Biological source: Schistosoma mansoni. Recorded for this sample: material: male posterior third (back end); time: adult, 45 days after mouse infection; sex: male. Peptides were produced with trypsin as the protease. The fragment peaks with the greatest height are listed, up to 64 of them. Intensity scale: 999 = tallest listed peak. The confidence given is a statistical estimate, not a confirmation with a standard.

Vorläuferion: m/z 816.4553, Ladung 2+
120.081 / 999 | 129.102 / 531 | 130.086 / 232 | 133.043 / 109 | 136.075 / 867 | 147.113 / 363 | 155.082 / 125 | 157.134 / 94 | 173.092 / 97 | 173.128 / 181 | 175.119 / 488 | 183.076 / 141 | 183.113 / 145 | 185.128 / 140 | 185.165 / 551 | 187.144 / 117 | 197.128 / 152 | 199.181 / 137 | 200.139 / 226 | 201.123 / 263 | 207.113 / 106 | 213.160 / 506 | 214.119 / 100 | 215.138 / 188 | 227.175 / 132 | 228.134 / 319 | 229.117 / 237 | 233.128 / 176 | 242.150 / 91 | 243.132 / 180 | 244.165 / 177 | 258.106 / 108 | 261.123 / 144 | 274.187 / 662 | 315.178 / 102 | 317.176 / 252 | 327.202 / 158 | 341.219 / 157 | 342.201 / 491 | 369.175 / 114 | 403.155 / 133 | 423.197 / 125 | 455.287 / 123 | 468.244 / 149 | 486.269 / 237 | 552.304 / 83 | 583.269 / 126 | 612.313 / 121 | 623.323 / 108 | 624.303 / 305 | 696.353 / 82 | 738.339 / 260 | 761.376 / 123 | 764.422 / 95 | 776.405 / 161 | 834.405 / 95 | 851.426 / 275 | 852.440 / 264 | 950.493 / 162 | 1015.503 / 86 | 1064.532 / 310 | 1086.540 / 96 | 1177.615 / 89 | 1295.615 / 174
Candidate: IVELLNVLNSNFEK
ID confidence: 99%
Theoretical neutral mass: 1630.8930 Da | Mass error: +1.9 ppm | Bond coverage: 9 of 13 | Observed mass: 1630.896 Da
Fragment assignments: 120.081 F immonium, 129.102 y1-H2O, 130.086 y1-NH3, 147.113 y1, 185.165 a2, 213.160 b2, 327.202 internal LNV, 341.219 internal LLN, 342.201 b3, 455.287 b4, 624.303 y5, 738.339 y6, 834.405 y7-NH3, 851.426 y7, 950.493 y8, 1064.532 y9, 1177.615 y10